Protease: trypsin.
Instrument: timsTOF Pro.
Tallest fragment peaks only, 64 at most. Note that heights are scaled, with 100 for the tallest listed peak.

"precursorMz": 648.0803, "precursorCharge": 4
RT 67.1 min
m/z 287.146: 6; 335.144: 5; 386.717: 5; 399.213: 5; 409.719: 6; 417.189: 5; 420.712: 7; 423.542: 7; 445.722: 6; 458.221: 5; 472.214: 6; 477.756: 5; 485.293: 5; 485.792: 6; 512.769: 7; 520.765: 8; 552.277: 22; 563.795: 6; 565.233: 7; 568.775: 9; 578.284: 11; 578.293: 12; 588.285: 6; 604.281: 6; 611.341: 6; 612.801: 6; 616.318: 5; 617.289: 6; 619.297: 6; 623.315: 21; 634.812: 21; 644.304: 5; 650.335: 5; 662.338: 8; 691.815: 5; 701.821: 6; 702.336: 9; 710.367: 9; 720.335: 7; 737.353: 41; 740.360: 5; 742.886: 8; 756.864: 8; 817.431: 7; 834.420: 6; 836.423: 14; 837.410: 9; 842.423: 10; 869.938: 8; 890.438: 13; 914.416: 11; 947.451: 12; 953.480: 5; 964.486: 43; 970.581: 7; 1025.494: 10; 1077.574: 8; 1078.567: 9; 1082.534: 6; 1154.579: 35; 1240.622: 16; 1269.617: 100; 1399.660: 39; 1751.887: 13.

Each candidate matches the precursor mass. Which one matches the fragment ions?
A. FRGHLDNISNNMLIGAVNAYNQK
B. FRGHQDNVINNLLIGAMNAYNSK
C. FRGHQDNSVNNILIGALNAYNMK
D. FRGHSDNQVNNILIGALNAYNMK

Option A: FRGHLDNISNNMLIGAVNAYNQK.

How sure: secure
Assigned peaks: 964.49 -> y9; 737.35 -> y6; 1399.66 -> b12; 1154.58 -> b10; 552.28 -> y4; 634.81 -> b11^2; 623.32 -> y5; 836.42 -> y7; 890.44 -> y8-NH3; 947.45 -> y9-NH3; 568.78 -> b10-H2O^2; 1077.57 -> y10; 756.86 -> b13^2; 520.77 -> b9^2; 720.34 -> y6-NH3; 420.71 -> b7^2; 423.54 -> b11^3; 611.34 -> b5; 287.15 -> b2-NH3; 445.72 -> y8-NH3^2; 691.82 -> b12-NH3^2; 953.48 -> b8